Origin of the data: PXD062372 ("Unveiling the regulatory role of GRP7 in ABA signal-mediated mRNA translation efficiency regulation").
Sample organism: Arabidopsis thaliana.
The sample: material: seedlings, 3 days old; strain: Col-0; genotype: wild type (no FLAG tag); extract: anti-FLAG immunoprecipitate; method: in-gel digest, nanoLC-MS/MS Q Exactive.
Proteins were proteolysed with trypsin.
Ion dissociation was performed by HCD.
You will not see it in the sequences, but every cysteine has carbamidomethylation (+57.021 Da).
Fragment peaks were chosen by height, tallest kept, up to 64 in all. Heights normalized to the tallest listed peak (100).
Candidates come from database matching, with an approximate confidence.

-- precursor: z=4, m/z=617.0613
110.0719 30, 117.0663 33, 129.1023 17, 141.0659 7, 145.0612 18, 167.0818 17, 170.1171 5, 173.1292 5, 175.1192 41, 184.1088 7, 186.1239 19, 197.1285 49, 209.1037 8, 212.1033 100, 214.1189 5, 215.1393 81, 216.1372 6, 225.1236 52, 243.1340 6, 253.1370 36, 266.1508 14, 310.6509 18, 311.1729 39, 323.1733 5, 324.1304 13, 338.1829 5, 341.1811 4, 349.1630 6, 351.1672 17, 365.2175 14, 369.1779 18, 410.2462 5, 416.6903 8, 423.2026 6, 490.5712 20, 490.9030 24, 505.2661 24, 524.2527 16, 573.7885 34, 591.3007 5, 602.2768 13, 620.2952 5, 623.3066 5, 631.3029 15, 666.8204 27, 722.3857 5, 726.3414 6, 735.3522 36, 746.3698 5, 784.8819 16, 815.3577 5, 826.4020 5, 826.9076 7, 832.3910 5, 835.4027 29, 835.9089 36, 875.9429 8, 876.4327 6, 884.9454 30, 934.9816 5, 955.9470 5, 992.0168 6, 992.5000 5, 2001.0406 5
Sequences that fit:
1. ELGSPNVVTVHADVSKPDDCR[Methyl]R, highly likely
PTMs: methylation on R21
Molecular formula: C102H169N33O36S
Precursor mass error: +1.3 ppm
Share of listed intensity explained: 80%
Cleavages seen: 13 of 21
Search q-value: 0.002
Ions assigned:
110.0719 30 [imm H], 117.0663 33 [int GS-CO], 129.1023 17 [none], 141.0659 7 [none], 145.0612 18 [int GS], 167.0818 17 [none], 170.1171 5 [none], 173.1292 5 [none], 175.1192 41 [y1], 184.1088 7 [int PN-CO], 186.1239 19 [int NV-CO], 197.1285 49 [none], 209.1037 8 [int HA], 212.1033 100 [int PN], 214.1189 5 [int NV], 215.1393 81 [a2], 216.1372 6 [none], 225.1236 52 [b2-H2O], 243.1340 6 [b2], 253.1370 36 [y3^2], 266.1508 14 [none], 310.6509 18 [y4^2], 311.1729 39 [int PNV], 323.1733 5 [none], 324.1304 13 [int HAD], 338.1829 5 [int TVH], 341.1811 4 [int KPD], 349.1630 6 [none], 351.1672 17 [none], 365.2175 14 [none], 369.1779 18 [b4-H2O], 410.2462 5 [none], 416.6903 8 [y6^2], 423.2026 6 [int VHAD], 490.5712 20 [y12^3], 490.9030 24 [y12^3+i], 505.2661 24 [y3], 524.2527 16 [y8^2], 573.7885 34 [y9^2], 591.3007 5 [none], 602.2768 13 [y4-H2O], 620.2952 5 [y4], 623.3066 5 [none], 631.3029 15 [y10^2], 666.8204 27 [y11^2], 722.3857 5 [none], 726.3414 6 [y12-H2O^2], 735.3522 36 [y12^2], 746.3698 5 [none], 784.8819 16 [y13^2], 815.3577 5 [none], 826.4020 5 [y14-H2O^2], 826.9076 7 [y14-H2O^2+i], 832.3910 5 [none], 835.4027 29 [y14^2], 835.9089 36 [y14^2+i], 875.9429 8 [y15-H2O^2], 876.4327 6 [y15-NH3^2], 884.9454 30 [y15^2], 934.9816 5 [none], 955.9470 5 [none], 992.0168 6 [none], 992.5000 5 [none], 2001.0406 5 [none]